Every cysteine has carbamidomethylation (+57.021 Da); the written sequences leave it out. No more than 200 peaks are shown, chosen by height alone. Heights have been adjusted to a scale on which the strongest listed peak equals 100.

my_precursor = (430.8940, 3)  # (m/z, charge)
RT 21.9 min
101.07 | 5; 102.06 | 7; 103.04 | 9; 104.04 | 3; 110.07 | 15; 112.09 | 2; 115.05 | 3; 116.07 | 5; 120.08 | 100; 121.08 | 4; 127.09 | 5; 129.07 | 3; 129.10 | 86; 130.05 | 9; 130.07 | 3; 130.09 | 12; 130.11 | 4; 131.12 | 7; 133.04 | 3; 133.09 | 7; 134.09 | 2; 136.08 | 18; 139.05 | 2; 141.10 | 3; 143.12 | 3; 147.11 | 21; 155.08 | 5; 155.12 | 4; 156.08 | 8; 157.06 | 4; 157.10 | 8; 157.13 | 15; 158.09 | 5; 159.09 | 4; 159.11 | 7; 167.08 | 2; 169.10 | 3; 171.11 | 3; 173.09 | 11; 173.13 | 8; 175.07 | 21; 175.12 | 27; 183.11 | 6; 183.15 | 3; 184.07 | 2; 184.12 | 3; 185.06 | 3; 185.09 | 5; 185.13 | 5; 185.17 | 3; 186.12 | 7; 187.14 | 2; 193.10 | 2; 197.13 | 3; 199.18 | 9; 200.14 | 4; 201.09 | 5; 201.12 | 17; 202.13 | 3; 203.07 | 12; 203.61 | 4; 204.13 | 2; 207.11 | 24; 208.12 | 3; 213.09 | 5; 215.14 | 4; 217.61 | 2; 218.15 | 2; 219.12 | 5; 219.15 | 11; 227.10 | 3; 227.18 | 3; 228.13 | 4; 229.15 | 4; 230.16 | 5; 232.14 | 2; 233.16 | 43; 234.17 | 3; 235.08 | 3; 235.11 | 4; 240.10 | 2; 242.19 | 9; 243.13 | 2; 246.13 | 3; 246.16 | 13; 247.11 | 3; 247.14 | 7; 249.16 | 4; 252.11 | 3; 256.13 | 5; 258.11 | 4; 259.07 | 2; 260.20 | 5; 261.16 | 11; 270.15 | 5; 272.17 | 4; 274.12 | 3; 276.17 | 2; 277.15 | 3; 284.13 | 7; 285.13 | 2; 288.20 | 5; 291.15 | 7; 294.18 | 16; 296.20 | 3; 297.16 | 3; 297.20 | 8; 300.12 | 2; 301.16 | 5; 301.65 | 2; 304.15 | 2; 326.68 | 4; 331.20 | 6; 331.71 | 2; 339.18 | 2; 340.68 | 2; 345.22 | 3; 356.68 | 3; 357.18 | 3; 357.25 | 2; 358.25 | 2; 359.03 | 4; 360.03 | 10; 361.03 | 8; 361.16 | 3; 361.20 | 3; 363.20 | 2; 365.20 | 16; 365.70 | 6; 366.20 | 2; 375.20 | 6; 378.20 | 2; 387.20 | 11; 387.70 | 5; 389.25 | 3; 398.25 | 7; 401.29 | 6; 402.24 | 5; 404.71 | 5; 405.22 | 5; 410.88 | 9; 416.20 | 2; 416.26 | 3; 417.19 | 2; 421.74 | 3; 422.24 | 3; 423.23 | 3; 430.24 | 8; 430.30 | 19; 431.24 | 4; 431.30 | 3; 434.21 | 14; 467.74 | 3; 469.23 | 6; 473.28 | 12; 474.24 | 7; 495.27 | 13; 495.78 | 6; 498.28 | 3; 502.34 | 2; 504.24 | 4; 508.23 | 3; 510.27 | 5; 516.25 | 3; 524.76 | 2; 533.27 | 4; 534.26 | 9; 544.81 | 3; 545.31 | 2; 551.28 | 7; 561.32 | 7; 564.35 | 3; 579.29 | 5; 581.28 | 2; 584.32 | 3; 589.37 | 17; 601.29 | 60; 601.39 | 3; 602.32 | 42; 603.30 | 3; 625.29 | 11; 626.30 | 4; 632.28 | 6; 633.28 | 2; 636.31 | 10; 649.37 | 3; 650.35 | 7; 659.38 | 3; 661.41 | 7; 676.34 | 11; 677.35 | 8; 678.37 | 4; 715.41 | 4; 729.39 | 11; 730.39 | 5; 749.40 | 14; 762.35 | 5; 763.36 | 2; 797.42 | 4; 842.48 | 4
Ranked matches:
  DSVFLKPEEAR - secure
Mods: none; Formula: C57H91N15O19; Calculated monoisotopic mass: 1289.6616 Da; Intensity explained: 24%; Bonds covered: 9 of 10; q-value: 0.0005; Precursor neutral mass: 1289.660 Da; Order not shown by the fragments: D1-S2
Peaks accounted for:
m/z 102.06: imm(E)
m/z 112.09: imm(R-NH3)
m/z 120.08: imm(F)
m/z 121.08: imm(F) isotope
m/z 158.09: y1-NH3
m/z 175.07: a2
m/z 175.12: y1
m/z 185.06: b2-H2O
m/z 203.07: b2
m/z 246.16: y2
m/z 284.13: b3-H2O
m/z 285.13: b3-H2O isotope
m/z 356.68: y6-NH3++
m/z 365.20: y6++
m/z 365.70: y6++ isotope
m/z 366.20: y6++ 2nd isotope
m/z 375.20: y3
m/z 389.25: int FLK
m/z 421.74: y7++
m/z 495.27: y8++
m/z 495.78: y8++ isotope
m/z 504.24: y4
m/z 544.81: y9++
m/z 545.31: y9++ isotope
m/z 601.29: y5
m/z 729.39: y6
m/z 730.39: y6 isotope
m/z 842.48: y7
Likely interfering peptide: FLEAGIGR/2 at m/z 431.74, with y2 232.14, b2 261.16, y3 345.22, y4 402.24, y5 473.28, y7 715.41

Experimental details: Species sampled: Arabidopsis thaliana. Experimental condition: material: anthers; time: flower stage 12-15; genotype: QQS overexpression (35S:QQS-Flag); extract: anti-FLAG immunoprecipitation. Protease used: trypsin. Fragment spectra were generated by HCD and measured on LTQ.